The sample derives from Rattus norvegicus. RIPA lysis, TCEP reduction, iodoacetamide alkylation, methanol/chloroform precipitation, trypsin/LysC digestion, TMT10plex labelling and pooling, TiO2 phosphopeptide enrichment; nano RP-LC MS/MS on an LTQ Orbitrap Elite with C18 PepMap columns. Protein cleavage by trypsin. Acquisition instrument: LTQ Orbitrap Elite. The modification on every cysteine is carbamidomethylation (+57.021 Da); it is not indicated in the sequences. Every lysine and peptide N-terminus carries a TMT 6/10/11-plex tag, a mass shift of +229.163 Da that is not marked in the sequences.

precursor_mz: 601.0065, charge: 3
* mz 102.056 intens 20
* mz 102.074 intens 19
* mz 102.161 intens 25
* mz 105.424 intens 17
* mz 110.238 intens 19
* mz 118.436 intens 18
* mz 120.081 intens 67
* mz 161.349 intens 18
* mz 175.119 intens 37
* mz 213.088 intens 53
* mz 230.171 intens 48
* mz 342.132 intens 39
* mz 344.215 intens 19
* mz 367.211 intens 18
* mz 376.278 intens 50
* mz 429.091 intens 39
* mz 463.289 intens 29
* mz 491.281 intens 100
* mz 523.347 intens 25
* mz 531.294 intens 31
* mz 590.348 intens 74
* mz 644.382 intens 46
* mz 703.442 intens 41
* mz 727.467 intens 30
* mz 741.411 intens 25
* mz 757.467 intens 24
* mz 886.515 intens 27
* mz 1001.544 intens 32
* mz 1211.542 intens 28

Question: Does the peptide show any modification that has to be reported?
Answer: The answer is no.

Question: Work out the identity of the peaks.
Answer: 102.06 -> Imm-E, 120.08 -> Imm-F, 175.12 -> y1, 213.09 -> int PD, 230.17 -> tag ion, 342.13 -> int PDE, 344.22 -> b1, 463.29 -> a2, 491.28 -> b2, 531.29 -> y4, 590.35 -> b3, 644.38 -> y5, 703.44 -> b4, 757.47 -> y6, 886.52 -> y7, 1001.54 -> y8

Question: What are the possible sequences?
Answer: NFVLPDEIIQEVR, confident